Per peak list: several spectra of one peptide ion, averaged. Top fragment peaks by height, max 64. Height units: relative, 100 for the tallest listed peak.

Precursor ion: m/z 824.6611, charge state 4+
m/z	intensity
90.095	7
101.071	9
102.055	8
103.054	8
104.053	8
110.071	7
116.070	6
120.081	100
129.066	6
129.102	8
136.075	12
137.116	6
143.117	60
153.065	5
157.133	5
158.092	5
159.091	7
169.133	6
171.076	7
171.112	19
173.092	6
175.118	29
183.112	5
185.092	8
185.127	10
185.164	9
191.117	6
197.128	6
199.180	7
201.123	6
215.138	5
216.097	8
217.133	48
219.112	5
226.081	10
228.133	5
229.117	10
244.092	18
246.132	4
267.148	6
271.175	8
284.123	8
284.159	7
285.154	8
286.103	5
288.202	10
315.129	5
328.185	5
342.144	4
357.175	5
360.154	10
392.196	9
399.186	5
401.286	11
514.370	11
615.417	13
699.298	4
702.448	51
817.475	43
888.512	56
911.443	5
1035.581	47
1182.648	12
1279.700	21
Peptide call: GINESDMVLMPDAST[Carbamidomethyl]AVIDPFFADSTLIIR
Probability correct: 90%
PTMs: carbamidomethylation on T15 | Formula: C145H231N35O48S2 | Theoretical neutral mass: 3294.6152 Da | Matched intensity: 73% | Stretches of unproven order: G1-I2, E4-D19
Assignments: y1+ at 175.118, y2+ at 288.202, y3+ at 401.286, y4+ at 514.370, y5+ at 615.417, y6+ at 702.448, y7+ at 817.475, y8+ at 888.512, y9+ at 1035.581, y10+ at 1182.648, y11+ at 1279.700, b2+ at 171.112, b3+ at 285.154, y1-NH3+ at 158.092, y2-NH3+ at 271.175, b3-H2O+ at 267.148, a2+ at 143.117, internal-FA-CO at 191.117, internal-TL-H2O at 197.128, internal-ID-CO at 201.123, internal-TL at 215.138, internal-NE-CO at 216.097, internal-FA at 219.112, internal-NE-H2O at 226.081, internal-IN at 228.133, internal-ID at 229.117, internal-NE at 244.092, internal-PDA at 284.123, internal-VID at 328.185, internal-INE at 357.175, internal-DPF at 360.154, internal-PFF at 392.196, imm(E) at 102.055, imm(M) at 104.053, imm(F) at 120.081

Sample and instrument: The sample originates from Escherichia coli. The method of fragmentation was HCD.